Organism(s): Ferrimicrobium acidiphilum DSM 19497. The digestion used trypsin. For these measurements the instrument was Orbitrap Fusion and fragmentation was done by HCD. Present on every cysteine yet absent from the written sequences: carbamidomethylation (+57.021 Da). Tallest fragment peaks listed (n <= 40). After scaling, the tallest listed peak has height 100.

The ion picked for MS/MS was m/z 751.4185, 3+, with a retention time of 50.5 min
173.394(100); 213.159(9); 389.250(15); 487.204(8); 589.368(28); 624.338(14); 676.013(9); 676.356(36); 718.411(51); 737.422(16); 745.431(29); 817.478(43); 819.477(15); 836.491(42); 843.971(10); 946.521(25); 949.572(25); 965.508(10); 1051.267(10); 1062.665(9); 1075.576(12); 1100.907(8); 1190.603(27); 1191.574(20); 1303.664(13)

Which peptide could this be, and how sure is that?
VIANPELVLLDEEVESLTLR
Certainty: 99%
Alternative assignments: n/a

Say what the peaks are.
389.250 (y(3) +TLR), 589.368 (y(5) +SL), 718.411 (y(6) +E), 817.478 (y(7) +V), 946.521 (y(8) +E), 1075.576 (y(9) +E), 1190.603 (y(10) +D), 1303.664 (y(11) +L), 213.159 (b(2) +VI), 624.338 (b(6)), 737.422 (b(7) +L), 836.491 (b(8) +V), 949.572 (b(9) +L), 1062.665 (b(10) +L), 487.204 (internal LDEE)

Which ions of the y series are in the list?
y3, y5, y6, y7, y8, y9, y10 and y11.

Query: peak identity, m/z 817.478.
m/z 817.478, ion y(7), the last 7 residues (VESLTLR), charge 1+.

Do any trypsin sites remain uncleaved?
No missed sites.

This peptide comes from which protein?
ATP synthase epsilon chain (atpC, A0A0D8FWQ8), residues 9 to 28.